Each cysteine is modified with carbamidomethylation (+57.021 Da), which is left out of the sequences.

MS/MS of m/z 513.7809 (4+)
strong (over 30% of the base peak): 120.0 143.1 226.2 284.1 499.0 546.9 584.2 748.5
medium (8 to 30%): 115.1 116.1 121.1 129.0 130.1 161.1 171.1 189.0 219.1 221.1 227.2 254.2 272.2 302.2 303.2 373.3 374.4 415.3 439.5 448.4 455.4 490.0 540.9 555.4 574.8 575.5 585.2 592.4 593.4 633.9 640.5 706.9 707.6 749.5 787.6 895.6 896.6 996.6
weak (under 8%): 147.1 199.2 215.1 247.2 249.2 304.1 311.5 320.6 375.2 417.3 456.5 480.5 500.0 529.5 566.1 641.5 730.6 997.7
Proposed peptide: STILPQFVGITFGVHNGHK [secure]
Modifications: none
Intensity explained: 58%
Backbone bonds with an ion: 14 of 18
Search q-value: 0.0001
Protein's organism: Methylorubrum extorquens
Order taken from the database: S1-T2, P5-Q6, G13-V14, N16-G17
Fragment assignments: imm F 120.0 | y1 147.1 | a2 161.1 | b2-H2O or y3^2 171.1 | b2 189.0 | y2 284.1 | b3 302.2 | b4 415.3 | y8^2 448.4 | y4 455.4 | y9-H2O^2 490.0 | y9^2 499.0 | y15^3 546.9 | y10^2 555.4 | y11^2 584.2 | y5 592.4 | y5 13C 593.4 | b6 640.5 | b6 13C 641.5 | y13^2 706.9 | y7 748.5 | y7 13C 749.5 | b7 787.6 | y8 895.6 | y9 996.6 | y9 13C 997.7

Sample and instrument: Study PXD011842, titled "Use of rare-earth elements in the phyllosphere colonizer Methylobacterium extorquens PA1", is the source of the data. Organism of origin: Methylorubrum extorquens PA1. Recorded for this sample: strain: PA1; material: bacterial cells. Proteins were subjected to digestion with trypsin. Note that the data were acquired on Orbitrap Fusion with HCD fragmentation. Fragment tolerance: 0.5 m/z.